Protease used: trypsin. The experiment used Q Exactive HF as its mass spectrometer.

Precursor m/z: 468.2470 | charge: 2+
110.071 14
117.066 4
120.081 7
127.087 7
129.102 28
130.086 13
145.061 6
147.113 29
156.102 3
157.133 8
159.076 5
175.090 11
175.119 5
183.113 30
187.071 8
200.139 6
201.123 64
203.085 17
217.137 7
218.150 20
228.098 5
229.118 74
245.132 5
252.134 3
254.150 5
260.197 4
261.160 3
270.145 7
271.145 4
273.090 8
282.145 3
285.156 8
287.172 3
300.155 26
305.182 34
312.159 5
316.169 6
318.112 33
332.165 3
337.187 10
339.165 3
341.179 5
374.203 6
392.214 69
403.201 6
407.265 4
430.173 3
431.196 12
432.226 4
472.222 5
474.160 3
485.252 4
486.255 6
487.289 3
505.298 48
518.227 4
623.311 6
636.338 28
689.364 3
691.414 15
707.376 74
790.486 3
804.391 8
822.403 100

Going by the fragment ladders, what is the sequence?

Converting the precursor at m/z 468.2470 (2+) to neutral mass gives 934.479 Da.

y ladder as read from the C-terminus, with water plus a proton (19.018) as the base:
y1 147.113: +128.095 = K
y2 218.150: +71.037 = A
y3 305.182: +87.032 = S
y4 392.214: +87.032 = S
y5 505.298: +113.084 = L/I
y6 636.338: +131.040 = M
y7 707.376: +71.038 = A
y8 822.403: +115.027 = D
Difference between MH+ and the last y ion: 113.08 = L/I

We read the b series from the N-terminus, starting from a proton (1.007):
b2 229.118: +228.111 = a gap that could be D + L/I, or E + V, or M + P
b3 300.155: +71.037 = A
b4 431.196: +131.041 = M

With a calculated mass of 934.479 Da, IDAMISSAK is the matched peptide. These steps cannot tell L from I.

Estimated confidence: 99%
Interpreted peaks: 822.403 -> y8 | 707.376 -> y7 | 229.118 -> b2 | 392.214 -> y4 | 201.123 -> a2 | 505.298 -> y5 | 305.182 -> y3 | 318.112 -> internal-DAM | 147.113 -> y1 | 636.338 -> y6 | 129.102 -> y1-H2O | 300.155 -> b3 | 218.150 -> y2 | 203.085 -> internal-AM | 130.086 -> y1-NH3 | 431.196 -> b4 | 175.090 -> internal-AM-CO | 187.071 -> internal-DA | 804.391 -> y8-H2O | 217.137 -> internal-MI-CO | 374.203 -> y4-H2O | 403.201 -> a4 | 316.169 -> internal-AMI | 200.139 -> y2-H2O | 159.076 -> internal-SA | 245.132 -> internal-MI | 287.172 -> y3-H2O | 487.289 -> y5-H2O | 689.364 -> y7-H2O | 282.145 -> b3-H2O | 332.165 -> internal-MIS